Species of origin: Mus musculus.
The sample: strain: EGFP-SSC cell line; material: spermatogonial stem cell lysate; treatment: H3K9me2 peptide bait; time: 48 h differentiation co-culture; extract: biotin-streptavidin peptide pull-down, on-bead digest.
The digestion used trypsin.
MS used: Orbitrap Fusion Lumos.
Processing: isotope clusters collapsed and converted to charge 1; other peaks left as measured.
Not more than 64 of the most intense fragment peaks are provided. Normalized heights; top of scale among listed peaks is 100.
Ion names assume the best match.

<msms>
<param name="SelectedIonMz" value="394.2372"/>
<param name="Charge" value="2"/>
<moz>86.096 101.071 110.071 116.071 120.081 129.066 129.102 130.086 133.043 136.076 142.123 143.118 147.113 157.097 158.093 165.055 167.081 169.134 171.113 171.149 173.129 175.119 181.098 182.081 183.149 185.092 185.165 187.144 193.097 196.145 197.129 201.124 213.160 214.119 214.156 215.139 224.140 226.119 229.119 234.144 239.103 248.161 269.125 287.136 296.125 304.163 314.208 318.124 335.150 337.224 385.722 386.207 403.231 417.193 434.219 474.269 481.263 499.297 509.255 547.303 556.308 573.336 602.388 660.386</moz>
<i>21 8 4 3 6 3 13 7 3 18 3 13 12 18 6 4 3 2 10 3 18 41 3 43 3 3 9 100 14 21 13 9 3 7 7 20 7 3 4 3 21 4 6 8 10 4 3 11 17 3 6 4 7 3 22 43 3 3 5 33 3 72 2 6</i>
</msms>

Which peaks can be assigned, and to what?
y1 (175.119), y2 (304.163), y3 (403.231), y4 (474.269), y5 (573.336), b2 (215.139), b3 (314.208), y1-NH3 (158.093), y2-NH3 (287.136), y3-NH3 (386.207), y5-NH3 (556.308), b2-H2O (197.129), a2 (187.144), parent-NH3++ (385.722), VA-CO internal (143.118), VA internal (171.113), LV-CO internal (185.165), VE-CO internal (201.124), LV internal (213.160), VE internal (229.119), imm(L/I) (86.096)

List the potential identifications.
TLVAVER, 0.98

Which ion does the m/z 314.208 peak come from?
mz=314.208; ion=b3; description=the first 3 residues (TLV), charge 1+

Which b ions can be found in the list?
b2 and b3.